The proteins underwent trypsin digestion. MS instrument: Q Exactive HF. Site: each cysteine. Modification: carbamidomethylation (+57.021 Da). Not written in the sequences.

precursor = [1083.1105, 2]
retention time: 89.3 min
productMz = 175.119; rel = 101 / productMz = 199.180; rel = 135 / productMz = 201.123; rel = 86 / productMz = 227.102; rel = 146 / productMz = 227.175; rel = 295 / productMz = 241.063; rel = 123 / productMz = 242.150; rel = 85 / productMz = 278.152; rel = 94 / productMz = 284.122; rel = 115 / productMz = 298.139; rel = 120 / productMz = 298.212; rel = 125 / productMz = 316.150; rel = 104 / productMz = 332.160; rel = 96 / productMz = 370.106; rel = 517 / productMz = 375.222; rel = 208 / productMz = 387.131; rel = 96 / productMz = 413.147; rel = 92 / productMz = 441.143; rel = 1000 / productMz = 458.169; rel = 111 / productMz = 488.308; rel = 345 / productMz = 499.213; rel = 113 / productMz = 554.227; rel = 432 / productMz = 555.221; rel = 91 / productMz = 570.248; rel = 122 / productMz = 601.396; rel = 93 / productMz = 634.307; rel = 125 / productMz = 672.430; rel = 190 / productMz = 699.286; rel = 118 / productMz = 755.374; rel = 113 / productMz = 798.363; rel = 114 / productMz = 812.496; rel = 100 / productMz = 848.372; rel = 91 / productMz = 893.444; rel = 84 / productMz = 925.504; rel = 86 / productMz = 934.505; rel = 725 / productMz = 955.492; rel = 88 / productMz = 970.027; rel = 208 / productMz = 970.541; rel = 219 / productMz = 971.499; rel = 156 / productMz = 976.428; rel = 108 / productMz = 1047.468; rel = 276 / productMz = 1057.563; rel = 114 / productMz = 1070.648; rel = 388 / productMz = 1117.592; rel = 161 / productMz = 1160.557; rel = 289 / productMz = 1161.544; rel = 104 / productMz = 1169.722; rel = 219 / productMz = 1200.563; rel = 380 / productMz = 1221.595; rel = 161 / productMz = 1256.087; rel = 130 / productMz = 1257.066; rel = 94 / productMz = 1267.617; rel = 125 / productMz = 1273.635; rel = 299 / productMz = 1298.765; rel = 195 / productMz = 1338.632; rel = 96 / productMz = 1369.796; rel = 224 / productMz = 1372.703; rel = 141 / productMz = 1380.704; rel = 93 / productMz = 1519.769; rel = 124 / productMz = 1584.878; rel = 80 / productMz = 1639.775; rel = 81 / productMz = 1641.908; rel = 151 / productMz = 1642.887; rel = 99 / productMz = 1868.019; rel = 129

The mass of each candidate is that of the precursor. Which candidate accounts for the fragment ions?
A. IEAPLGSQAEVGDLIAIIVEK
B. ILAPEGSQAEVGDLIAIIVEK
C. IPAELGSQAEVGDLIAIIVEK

The answer is B, ILAPEGSQAEVGDLIAIIVEK. In terms of matched b and y ions, the counts are 12 for A, 17 for B and 12 for C.

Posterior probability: 99%
Fragment ions: 199.18 a2+, 227.18 b2+, 284.12 internal PEG, 298.14 internal APE, 298.21 b3+, 375.22 y3+, 488.31 y4+, 499.21 internal PEGSQ, 601.40 y5+, 672.43 y6+, 925.50 y18-H2O++, 934.51 y18++, 970.03 y19++, 1070.65 y10+, 1169.72 y11+, 1267.62 b13+, 1298.77 y12+, 1369.80 y13+, 1380.70 b14+, 1584.88 y15+, 1641.91 y16+, 1868.02 y18+